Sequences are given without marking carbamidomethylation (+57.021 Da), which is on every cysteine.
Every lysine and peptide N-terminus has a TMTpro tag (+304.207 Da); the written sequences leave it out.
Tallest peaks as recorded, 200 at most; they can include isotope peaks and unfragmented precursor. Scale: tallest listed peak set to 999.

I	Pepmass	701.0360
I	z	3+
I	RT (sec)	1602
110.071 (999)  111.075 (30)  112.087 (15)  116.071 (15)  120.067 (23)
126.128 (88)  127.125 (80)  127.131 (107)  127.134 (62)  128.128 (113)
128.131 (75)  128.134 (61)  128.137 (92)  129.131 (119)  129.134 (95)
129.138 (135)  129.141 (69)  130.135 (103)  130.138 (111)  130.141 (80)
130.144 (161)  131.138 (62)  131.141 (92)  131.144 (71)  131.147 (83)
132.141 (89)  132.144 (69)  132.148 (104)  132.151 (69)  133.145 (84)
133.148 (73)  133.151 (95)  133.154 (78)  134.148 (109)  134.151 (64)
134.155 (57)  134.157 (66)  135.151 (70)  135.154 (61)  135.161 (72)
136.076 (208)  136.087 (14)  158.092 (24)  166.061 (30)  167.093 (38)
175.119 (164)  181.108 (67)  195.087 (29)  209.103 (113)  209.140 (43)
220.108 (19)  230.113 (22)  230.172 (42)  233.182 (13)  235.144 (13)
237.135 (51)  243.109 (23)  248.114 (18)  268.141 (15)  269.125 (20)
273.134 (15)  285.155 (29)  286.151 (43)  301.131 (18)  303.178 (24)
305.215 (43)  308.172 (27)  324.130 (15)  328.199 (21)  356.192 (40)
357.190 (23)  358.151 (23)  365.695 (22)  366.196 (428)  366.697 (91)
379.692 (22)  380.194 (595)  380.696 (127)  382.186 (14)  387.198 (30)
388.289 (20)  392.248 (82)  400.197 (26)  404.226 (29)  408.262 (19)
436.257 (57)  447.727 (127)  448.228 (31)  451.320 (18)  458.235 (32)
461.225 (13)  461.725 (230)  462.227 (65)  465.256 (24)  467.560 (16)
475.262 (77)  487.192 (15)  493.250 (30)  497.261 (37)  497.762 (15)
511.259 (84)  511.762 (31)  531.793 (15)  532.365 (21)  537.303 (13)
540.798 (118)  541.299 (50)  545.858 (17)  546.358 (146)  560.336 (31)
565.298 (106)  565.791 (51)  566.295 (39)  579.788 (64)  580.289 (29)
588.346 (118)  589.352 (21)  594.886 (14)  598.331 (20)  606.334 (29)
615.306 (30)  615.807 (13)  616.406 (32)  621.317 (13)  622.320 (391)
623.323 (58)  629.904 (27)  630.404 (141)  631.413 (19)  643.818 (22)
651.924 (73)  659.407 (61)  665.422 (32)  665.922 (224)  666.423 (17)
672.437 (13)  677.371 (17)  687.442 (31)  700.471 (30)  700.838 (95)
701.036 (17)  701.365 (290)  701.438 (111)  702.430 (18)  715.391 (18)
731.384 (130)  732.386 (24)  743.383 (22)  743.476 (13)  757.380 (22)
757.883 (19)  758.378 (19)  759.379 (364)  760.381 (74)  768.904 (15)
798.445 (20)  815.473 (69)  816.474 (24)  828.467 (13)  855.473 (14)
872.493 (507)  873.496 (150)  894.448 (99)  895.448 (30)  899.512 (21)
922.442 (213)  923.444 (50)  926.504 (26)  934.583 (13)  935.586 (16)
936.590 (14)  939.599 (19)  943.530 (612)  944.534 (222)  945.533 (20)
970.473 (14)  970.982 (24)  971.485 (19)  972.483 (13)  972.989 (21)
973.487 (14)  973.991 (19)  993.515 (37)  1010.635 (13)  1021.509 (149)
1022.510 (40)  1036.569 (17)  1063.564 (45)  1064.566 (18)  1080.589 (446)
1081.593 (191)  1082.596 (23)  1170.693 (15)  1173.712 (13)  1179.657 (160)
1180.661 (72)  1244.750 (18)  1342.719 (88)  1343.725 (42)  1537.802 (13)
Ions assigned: imm. H = 110.071; imm. H 13C = 111.075; imm. R-NH3 = 112.087; reporter = 126.128; reporter = 127.125; reporter = 127.131; reporter = 127.134; reporter = 128.128; reporter = 128.131; reporter = 128.134; reporter = 128.137; reporter = 129.131; reporter = 129.134; reporter = 129.138; reporter = 129.141; reporter = 130.135; reporter = 130.138; reporter = 130.141; reporter = 130.144; reporter = 131.138; reporter = 131.141; reporter = 131.144; reporter = 131.147; reporter = 132.141; reporter = 132.144; reporter = 132.148; reporter = 132.151; reporter = 133.145; reporter = 133.148; reporter = 133.151; reporter = 133.154; reporter = 134.148; reporter = 134.151; reporter = 134.155; reporter = 134.157; reporter = 135.151; reporter = 135.154; reporter = 135.161; imm. Y = 136.076; y(1)-NH3 = 158.092; int GH-CO = 167.093; y(1) = 175.119; int HA-CO = 181.108; int GH = 195.087; int HA = 209.103; int VH-CO = 209.140; int TQ = 230.113; int VH = 237.135; int AGN = 243.109; int HY-CO = 273.134; int GNI = 285.155; y(2)-NH3 = 286.151; int HY = 301.131; y(2) = 303.178; intact tag = 305.215; int VHA = 308.172; int EGH = 324.130; int AGNI = 356.192; int GHY = 358.151; b(4)^2+ = 380.194; b(4)^2+ 13C = 380.696; y(3)-NH3 = 387.198; int HYV = 400.197; y(3) = 404.226; a(1) = 408.262; b(1) = 436.257; y(4)-NH3 = 458.235; b(5)^2+ = 461.725; b(5)^2+ 13C = 462.227; y(4) = 475.262; int EGHY = 487.192; b(6)^2+ = 511.259; b(6)^2+ 13C = 511.762; y(10)-H2O^2+ = 531.793; a(2) = 537.303; y(10)^2+ = 540.798; y(10)^2+ 13C = 541.299; b(2) = 565.298; b(7)^2+ = 579.788; b(7)^2+ 13C = 580.289; y(5) = 588.346; y(5) 13C = 589.352; b(8)^2+ = 615.306; b(8)^2+ 13C = 615.807; b(3) = 622.320; b(3) 13C = 623.323; b(9)^2+ = 643.818; precursor^3+ = 701.036; y(13)-H2O^2+ = 731.384; b(11)^2+ = 757.380; b(11)^2+ 13C = 757.883; b(11)^2+ 13C2 = 758.378; b(4) = 759.379; b(4) 13C = 760.381; y(14)^2+ = 768.904; y(7)-NH3 = 798.445; y(7) = 815.473; y(7) 13C = 816.474; y(8)-NH3 = 855.473; y(8) = 872.493; y(8) 13C = 873.496; a(5) = 894.448; a(5) 13C = 895.448; b(5) = 922.442; b(5) 13C = 923.444; y(9)-NH3 = 926.504; y(9) = 943.530; y(9) 13C = 944.534; y(9) 13C2 = 945.533; a(6) = 993.515; b(6) = 1021.509; b(6) 13C = 1022.510; y(10)-NH3 = 1063.564; y(10)-NH3 13C = 1064.566; y(10) = 1080.589; y(10) 13C = 1081.593; y(10) 13C2 = 1082.596; y(11) = 1179.657; y(11) 13C = 1180.661; y(12) = 1342.719; y(12) 13C = 1343.725
Top candidate: MEGHYVHAGNIIATQR
ID confidence: confident
Modifications: only the fixed ones | Theoretical neutral mass: 2100.0859 Da | Error: +0.1 ppm | Intensity explained: 78% | Cleavages seen: 14 of 15 | Protein's organism: Homo sapiens | Observed mass: 2100.086 Da

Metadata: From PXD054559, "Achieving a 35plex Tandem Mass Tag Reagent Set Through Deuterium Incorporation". Derived from Homo sapiens. Recorded for this sample: material: cells. The digestion used trypsin. Precursor fragmentation: HCD.